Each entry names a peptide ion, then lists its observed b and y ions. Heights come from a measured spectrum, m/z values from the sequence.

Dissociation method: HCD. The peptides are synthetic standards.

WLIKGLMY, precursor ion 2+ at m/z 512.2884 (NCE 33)
<peaks>
ion at 182.081, 1000 [y1]
ion at 300.171, 350 [b2]
ion at 313.122, 290 [y2]
ion at 413.255, 70 [b3]
ion at 426.206, 20 [y3]
ion at 598.371, 120 [b5]
ion at 611.322, 390 [y5]
ion at 711.455, 330 [b6]
ion at 724.406, 720 [y6]
ion at 837.490, 320 [y7]
ion at 842.496, 180 [b7]
</peaks>

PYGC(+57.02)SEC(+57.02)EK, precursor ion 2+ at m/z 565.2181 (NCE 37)
<peaks>
ion at 147.113, 190 [y1]
ion at 261.123, 240 [b2]
ion at 276.155, 110 [y2]
ion at 318.145, 130 [b3]
ion at 436.186, 640 [y3]
ion at 478.175, 40 [b4]
ion at 565.229, 260 [y4]
ion at 652.261, 330 [y5]
ion at 694.250, 30 [b6]
ion at 812.291, 180 [y6]
ion at 869.313, 1000 [y7]
ion at 1032.376, 700 [y8]
</peaks>

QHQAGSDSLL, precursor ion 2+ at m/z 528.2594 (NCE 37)
<peaks>
ion at 132.102, 1000 [y1]
ion at 245.186, 319 [y2]
ion at 261.625, 55 [b5 2+]
ion at 266.125, 846 [b2]
ion at 305.141, 44 [b6 2+]
ion at 362.654, 121 [b7 2+]
ion at 394.183, 681 [b3]
ion at 406.170, 44 [b8 2+]
ion at 465.220, 242 [b4]
ion at 522.242, 231 [b5]
ion at 609.274, 209 [b6]
ion at 724.301, 275 [b7]
ion at 811.333, 692 [b8]
ion at 924.417, 88 [b9]
</peaks>

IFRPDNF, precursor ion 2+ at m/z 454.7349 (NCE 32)
<peaks>
ion at 166.086, 500 [y1]
ion at 261.160, 80 [b2]
ion at 417.261, 240 [b3]
ion at 492.209, 70 [y4]
ion at 629.341, 540 [b5]
ion at 648.310, 560 [y5]
ion at 743.383, 600 [b6]
ion at 795.378, 1000 [y6]
</peaks>

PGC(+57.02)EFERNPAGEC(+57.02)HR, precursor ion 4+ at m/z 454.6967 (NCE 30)
<peaks>
ion at 155.081, 60 [b2]
ion at 156.593, 20 [y2 2+]
ion at 175.119, 150 [y1]
ion at 236.608, 130 [y3 2+]
ion at 301.129, 20 [y4 2+]
ion at 312.178, 120 [y2]
ion at 315.112, 40 [b3]
ion at 329.640, 50 [y5 2+]
ion at 413.685, 80 [y7 2+]
ion at 438.687, 70 [b7 2+]
ion at 444.155, 50 [b4]
ion at 472.209, 250 [y3]
ion at 495.709, 1000 [b8 2+]
ion at 544.235, 30 [b9 2+]
ion at 548.757, 40 [y9 2+]
ion at 579.753, 30 [b10 2+]
ion at 601.251, 80 [y4]
ion at 608.264, 30 [b11 2+]
ion at 613.278, 70 [y10 2+]
ion at 658.273, 660 [y5]
ion at 672.786, 30 [b12 2+]
ion at 686.812, 170 [y11 2+]
ion at 729.310, 70 [y6]
ion at 751.334, 190 [y12 2+]
ion at 826.362, 30 [y7]
ion at 990.410, 40 [b8]
</peaks>